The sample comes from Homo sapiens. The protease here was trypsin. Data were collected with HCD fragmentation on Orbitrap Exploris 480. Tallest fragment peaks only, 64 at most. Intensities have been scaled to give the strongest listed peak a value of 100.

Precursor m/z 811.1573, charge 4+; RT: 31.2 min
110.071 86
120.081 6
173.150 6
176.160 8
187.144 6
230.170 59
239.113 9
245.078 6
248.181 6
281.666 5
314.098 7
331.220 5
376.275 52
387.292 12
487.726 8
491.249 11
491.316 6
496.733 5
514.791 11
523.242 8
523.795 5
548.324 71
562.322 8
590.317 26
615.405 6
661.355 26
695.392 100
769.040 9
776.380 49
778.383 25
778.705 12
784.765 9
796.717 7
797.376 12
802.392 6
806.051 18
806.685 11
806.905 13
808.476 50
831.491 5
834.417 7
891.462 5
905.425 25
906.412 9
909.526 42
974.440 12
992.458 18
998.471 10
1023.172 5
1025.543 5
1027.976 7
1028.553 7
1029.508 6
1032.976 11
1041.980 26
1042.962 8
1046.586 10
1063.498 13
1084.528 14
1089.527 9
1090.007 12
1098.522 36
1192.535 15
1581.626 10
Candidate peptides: {"[+229.1629]-TC[+57.0215]VADESAENC[+57.0215]D[+57.0215]K[+229.1629]SLHTLFGDK[+229.1629]": 0.70}
Peak identities:
110.071 imm(H)
120.081 imm(F)
230.170 tag ion
239.113 int(HT)
245.078 int(DE)
331.220 b1+
376.275 y1+
491.249 b2+
514.791 y7-H2O++
523.795 y7++
548.324 y3+
562.322 a3+
590.317 b3+
661.355 b4+
695.392 y4+
776.380 b5+
806.905 parent-NH3++++
808.476 y5+
905.425 b6+
909.526 y6+
974.440 b7-H2O+
992.458 b7+
998.471 b13++
1025.543 y13++
1032.976 b14-H2O++
1041.980 b14++
1046.586 y7+
1063.498 b8+
1089.527 b15-H2O++
1090.007 b15-NH3++
1098.522 b15++
1192.535 b9+